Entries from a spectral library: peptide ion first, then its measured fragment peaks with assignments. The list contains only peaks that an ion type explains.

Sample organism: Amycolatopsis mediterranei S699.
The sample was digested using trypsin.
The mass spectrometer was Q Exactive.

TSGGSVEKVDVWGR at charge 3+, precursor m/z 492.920
(102.055, 58) [imm(E)]
(117.066, 32) [int. SG-CO]
(145.060, 154) [int. SG]
(158.092, 71) [y(1)-NH3]
(159.091, 95) [imm(W)]
(159.112, 95) [int. SV-CO]
(161.092, 999) [a(2)]
(171.076, 130) [b(2)-H2O]
(175.119, 272) [y(1)]
(184.071, 36) [int. SGG-H2O]
(187.107, 77) [int. SV]
(189.087, 470) [b(2)]
(202.082, 180) [int. SGG]
(228.098, 116) [b(3)-H2O]
(232.140, 193) [y(2)]
(240.133, 285) [int. EK-H2O]
(258.145, 74) [int. EK]
(289.113, 76) [int. SGGS]
(301.150, 65) [int. GGSV]
(357.212, 37) [int. VEK]
(401.190, 62) [y(3)-NH3]
(418.219, 341) [y(3)]
(430.243, 80) [y(7)++]
(472.238, 118) [int. EKVD]
(485.754, 80) [y(8)-H2O++]
(494.763, 79) [y(8)++]
(517.288, 542) [y(4)]
(544.298, 143) [y(9)++]
(587.811, 103) [y(10)++]
(588.314, 119) [y(10)++ iso1]
(616.325, 193) [y(11)++]
(632.313, 826) [y(5)]
(635.832, 139) [y(12)-H2O++]
(644.835, 908) [y(12)++]
(679.344, 111) [y(13)-H2O++]
(688.349, 667) [y(13)++]
(731.382, 785) [y(6)]
(859.476, 520) [y(7)]
(970.503, 38) [y(8)-H2O]
(971.488, 31) [y(8)-NH3]
(988.520, 543) [y(8)]
(1087.580, 35) [y(9)]
Reliability: almost certain

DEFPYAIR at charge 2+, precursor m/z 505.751
(70.065, 256) [imm(P)]
(86.097, 273) [imm(L/I)]
(88.039, 36) [a(1)]
(120.081, 528) [imm(F)]
(136.075, 235) [imm(Y)]
(175.118, 198) [y(1)]
(217.082, 338) [a(2)]
(245.076, 586) [b(2)]
(310.181, 230) [y(5)++]
(332.159, 41) [int. PYA]
(359.238, 56) [y(3)]
(522.301, 190) [y(4)]
(619.353, 999) [y(5)]
(766.419, 190) [y(6)]
Reliability: almost certain

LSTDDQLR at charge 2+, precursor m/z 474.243
(74.061, 101) [imm(T)]
(84.045, 42) [imm(Q-NH3)]
(86.097, 999) [imm(L/I)]
(101.071, 15) [imm(Q)]
(112.087, 17) [imm(R-NH3)]
(157.109, 14) [y(1)-H2O]
(158.092, 73) [y(1)-NH3]
(171.076, 34) [int. ST-H2O]
(173.128, 212) [a(2)]
(175.119, 438) [y(1)]
(183.112, 15) [b(2)-H2O]
(189.087, 13) [int. ST]
(199.071, 12) [int. TD-H2O]
(201.123, 122) [b(2)]
(217.082, 18) [int. TD]
(365.183, 11) [y(6)-H2O++]
(416.261, 125) [y(3)]
(531.288, 177) [y(4)]
(646.314, 196) [y(5)]
(747.362, 353) [y(6)]
(816.387, 14) [y(7)-H2O]
(834.393, 354) [y(7)]
Reliability: almost certain

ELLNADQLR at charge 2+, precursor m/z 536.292
(84.045, 30) [imm(E-H2O)]
(86.097, 999) [imm(L/I)]
(102.055, 48) [a(1)]
(175.119, 216) [y(1)]
(215.138, 677) [a(2)]
(225.123, 47) [b(2)-H2O]
(228.133, 116) [int. LN]
(243.132, 247) [b(2)]
(399.231, 34) [y(3)-NH3]
(416.261, 237) [y(3)]
(523.282, 34) [b(5)-H2O]
(531.284, 256) [y(4)]
(602.324, 366) [y(5)]
(699.338, 133) [y(6)-NH3]
(716.365, 748) [y(6)]
(829.450, 509) [y(7)]
Reliability: almost certain

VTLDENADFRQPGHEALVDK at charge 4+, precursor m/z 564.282
(173.128, 831) [a(2)]
(183.113, 344) [b(2)-H2O]
(201.123, 999) [b(2)]
(262.139, 441) [y(2)]
(296.197, 78) [b(3)-H2O]
(359.119, 102) [int. DEN]
(361.211, 103) [y(3)]
(545.331, 89) [y(5)]
(609.291, 89) [y(16)+++]
(647.644, 142) [y(17)+++]
(685.340, 125) [y(18)+++]
(698.868, 362) [y(12)++]
(756.376, 151) [y(13)++]
(782.890, 129) [y(14)-H2O++]
(791.898, 343) [y(14)++]
(840.396, 311) [y(15)-NH3++]
(848.920, 446) [y(15)++]
(904.446, 100) [y(16)-H2O++]
(913.445, 509) [y(16)++]
(962.445, 113) [y(17)-NH3++]
(970.953, 914) [y(17)++]
Reliability: almost certain